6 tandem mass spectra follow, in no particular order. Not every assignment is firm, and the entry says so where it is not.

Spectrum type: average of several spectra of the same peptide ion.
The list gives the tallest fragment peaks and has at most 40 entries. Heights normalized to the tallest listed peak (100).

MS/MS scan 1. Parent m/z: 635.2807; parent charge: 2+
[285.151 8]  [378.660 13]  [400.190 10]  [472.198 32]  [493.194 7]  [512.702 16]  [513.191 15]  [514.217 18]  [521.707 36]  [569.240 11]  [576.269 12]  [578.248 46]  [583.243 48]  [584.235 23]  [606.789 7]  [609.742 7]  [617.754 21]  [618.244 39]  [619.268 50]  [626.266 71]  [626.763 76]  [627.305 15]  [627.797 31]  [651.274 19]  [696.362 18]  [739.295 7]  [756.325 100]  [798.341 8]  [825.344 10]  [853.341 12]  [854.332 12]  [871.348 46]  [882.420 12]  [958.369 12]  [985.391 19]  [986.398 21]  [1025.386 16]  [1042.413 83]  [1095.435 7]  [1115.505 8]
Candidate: NLGNN(+0.98)HFC(+57.02)HR (0.98)
Modified residues: deamidation on N5 and carbamidomethylation on C8 | Formula: C52H76N20O16S | Order taken from the database: none
Interpreted peaks:
mz,ion
756.325,y5
1042.413,y8
626.763,parent-NH3^2+
626.266,parent-H2O^2+
619.268,y4
871.348,y6
578.248,y9^2+
521.707,y8^2+
472.198,y3
986.398,y7 isotope
985.391,y7
651.274,b6
514.217,b5
1025.386,y8-NH3
513.191,y8-NH3^2+
378.660,y5^2+
854.332,y6-NH3
958.369,b8
798.341,b7
285.151,b3
739.295,y5-NH3
1095.435,b9
493.194,y7^2+

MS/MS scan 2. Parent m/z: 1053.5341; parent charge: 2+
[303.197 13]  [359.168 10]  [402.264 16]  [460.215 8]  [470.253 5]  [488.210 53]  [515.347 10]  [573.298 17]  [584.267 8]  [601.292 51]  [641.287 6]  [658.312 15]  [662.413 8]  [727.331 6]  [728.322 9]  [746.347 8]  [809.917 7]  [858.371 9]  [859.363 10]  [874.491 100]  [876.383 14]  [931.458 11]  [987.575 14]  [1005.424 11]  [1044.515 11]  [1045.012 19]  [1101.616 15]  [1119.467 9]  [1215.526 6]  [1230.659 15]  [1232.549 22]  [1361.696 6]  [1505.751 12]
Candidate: MLNEIGSMENIPDFIVGVK (0.99)
Modified residues: none | Formula: C93H152N22O29S2 | Order taken from the database: M1-L2, P12-D13, G17-K19
Interpreted peaks:
mz,ion
874.491,y8
488.210,b4
601.292,b5
1232.549,b11
1045.012,parent-NH3^2+
573.298,a5
402.264,y4
1230.659,y11
1101.616,y10
658.312,b6
987.575,y9
876.383,b8
303.197,y3
1505.751,y14
931.458,y17^2+
1005.424,b9
1044.515,parent-H2O^2+
859.363,b8-NH3
515.347,y5
359.168,b3
1119.467,b10
858.371,b8-H2O
728.322,b7-NH3
584.267,b5-NH3
460.215,a4
662.413,y6
809.917,y15^2+
641.287,b6-NH3
1215.526,b11-NH3
1361.696,y12
727.331,b7-H2O
470.253,internal-LNEI

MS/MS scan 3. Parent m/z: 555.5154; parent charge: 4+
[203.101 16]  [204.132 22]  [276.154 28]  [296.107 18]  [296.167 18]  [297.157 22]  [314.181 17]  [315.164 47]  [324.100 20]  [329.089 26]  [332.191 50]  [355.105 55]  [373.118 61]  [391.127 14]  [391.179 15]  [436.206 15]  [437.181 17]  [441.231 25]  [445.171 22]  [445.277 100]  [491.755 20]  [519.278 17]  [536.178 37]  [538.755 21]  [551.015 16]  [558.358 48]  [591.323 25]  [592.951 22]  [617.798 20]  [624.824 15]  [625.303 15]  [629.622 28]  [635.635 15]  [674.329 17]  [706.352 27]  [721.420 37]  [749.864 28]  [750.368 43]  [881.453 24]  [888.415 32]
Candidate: NSLENYSYNMRNTIKDEK (0.90)
Modified residues: none | Formula: C93H147N27O34S | Order taken from the database: N1-L3, N5-Y6, N9-I14, E17-K18
Interpreted peaks:
mz,ion
315.164,b3
750.368,y12^2+ isotope
888.415,y14^2+
276.154,y2
749.864,y12^2+
706.352,y11^2+
297.157,b3-H2O
519.278,y4
551.015,parent-H2O^4+
391.179,y3
624.824,y10^2+
635.635,y15^3+

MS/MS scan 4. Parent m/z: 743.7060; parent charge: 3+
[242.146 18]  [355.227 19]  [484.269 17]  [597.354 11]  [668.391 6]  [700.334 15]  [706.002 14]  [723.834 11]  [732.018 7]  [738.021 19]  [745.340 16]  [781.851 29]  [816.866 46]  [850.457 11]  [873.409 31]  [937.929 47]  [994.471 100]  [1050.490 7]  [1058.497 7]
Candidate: LQLELAN(+0.98)GTGHEDPTFSSIAK (0.90)
Modified residues: deamidation on N7 | Formula: C97H153N25O35 | Order taken from the database: G8-D13, P14-K21
Interpreted peaks:
mz,ion
994.471,y19^2+
937.929,y18^2+
816.866,y16^2+
873.409,y17^2+
355.227,b3
738.021,parent-NH3^3+
242.146,b2
484.269,b4
706.002,y20^3+
850.457,y8
597.354,b5
723.834,y14^2+
1058.497,y20^2+
668.391,b6

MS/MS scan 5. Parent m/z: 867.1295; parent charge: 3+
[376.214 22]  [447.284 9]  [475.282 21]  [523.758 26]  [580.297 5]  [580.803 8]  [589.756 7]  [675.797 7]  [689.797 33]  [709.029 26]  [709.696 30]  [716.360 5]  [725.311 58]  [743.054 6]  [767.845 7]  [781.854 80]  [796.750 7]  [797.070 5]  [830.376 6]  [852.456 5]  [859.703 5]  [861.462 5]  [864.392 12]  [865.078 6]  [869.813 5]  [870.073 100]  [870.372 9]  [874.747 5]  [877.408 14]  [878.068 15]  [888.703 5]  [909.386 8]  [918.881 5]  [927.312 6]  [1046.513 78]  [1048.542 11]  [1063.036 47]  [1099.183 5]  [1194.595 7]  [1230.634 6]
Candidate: LVYVPQAAGQQPVHATSPLPQQGGR (0.60)
Interpreted peaks:
mz,ion
1063.036,y21^2+
376.214,b3
475.282,b4
1230.634,y12-H2O
861.462,parent-NH3^3+
852.456,y8

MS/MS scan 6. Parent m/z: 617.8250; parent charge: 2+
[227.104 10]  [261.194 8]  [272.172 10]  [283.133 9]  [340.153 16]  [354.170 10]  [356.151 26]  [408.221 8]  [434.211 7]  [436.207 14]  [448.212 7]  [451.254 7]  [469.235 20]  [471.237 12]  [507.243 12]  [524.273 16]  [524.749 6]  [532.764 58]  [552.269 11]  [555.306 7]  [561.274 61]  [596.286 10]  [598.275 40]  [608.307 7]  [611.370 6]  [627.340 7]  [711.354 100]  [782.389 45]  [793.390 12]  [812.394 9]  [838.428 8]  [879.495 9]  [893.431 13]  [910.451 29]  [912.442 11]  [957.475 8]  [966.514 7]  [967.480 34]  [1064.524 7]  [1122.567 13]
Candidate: LGPGQAIELEAH (0.99)
Modified residues: none | Formula: C54H87N15O18 | Order taken from the database: E10-H12
Interpreted peaks:
mz,ion
711.354,y6
561.274,y11^2+
532.764,y10^2+
782.389,y7
598.275,y5
967.480,y9
910.451,y8
356.151,y3
469.235,y4
524.273,b6
340.153,internal-GPGQ
436.207,b5-NH3
893.431,y8-NH3
507.243,b6-NH3
552.269,y11-H2O^2+
354.170,internal-PGQA
283.133,internal-PGQ
1064.524,y10

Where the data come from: Biological source: Zea mays. Acquired with CID fragmentation.